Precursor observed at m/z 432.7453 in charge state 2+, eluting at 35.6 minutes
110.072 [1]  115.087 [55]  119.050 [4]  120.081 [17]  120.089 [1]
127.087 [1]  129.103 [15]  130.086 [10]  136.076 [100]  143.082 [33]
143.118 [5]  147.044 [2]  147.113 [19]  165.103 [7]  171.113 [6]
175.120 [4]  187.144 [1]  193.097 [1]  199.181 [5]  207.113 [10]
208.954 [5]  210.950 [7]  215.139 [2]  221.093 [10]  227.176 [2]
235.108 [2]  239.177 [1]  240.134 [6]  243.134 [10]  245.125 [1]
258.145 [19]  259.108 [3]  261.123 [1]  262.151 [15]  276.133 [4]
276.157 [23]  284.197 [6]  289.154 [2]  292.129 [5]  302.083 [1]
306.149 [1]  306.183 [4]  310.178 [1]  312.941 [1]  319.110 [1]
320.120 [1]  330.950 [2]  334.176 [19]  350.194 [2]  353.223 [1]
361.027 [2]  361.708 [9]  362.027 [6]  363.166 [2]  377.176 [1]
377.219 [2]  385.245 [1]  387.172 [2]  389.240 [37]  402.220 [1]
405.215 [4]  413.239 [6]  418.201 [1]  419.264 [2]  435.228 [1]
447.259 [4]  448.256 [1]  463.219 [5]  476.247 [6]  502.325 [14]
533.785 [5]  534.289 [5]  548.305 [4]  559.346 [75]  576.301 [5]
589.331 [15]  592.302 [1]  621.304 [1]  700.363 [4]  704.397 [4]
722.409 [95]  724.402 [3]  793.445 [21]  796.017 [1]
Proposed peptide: AAYGILEK (high, 99%)
Mods: none
Chemical formula: C40H65N9O12
Calculated monoisotopic mass: 863.4753 Da
Bonds covered: 7 of 7
Organism: Homo sapiens
Observed mass: 863.476 Da
Annotation:
m/z 136.076: Imm-Y
m/z 722.409: y6
m/z 559.346: y5
m/z 115.087: a2
m/z 389.240: y3
m/z 143.082: b2
m/z 276.157: y2
m/z 793.445: y7
m/z 258.145: y2-H2O
m/z 147.113: y1
m/z 334.176: YGI internal
m/z 589.331: b6
m/z 129.103: y1-H2O
m/z 502.325: y4
m/z 221.093: YG internal
m/z 243.134: LE internal
m/z 130.086: y1-NH3
m/z 207.113: AY-CO internal
m/z 361.708: y6++
m/z 284.197: GIL internal
m/z 476.247: b5
m/z 171.113: GI internal
m/z 413.239: GILE internal
m/z 143.118: GI-CO internal
m/z 199.181: IL-CO internal
m/z 292.129: AYG internal
m/z 700.363: b7-H2O
m/z 447.259: YGIL internal
m/z 405.215: AYGI internal
m/z 704.397: y6-H2O
m/z 215.139: LE-CO internal
m/z 235.108: AY internal
m/z 363.166: b4
m/z 227.176: IL internal
m/z 306.149: b3
m/z 193.097: YG-CO internal
m/z 448.256: a5

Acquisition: Species: Homo sapiens. Fragmentation method: HCD.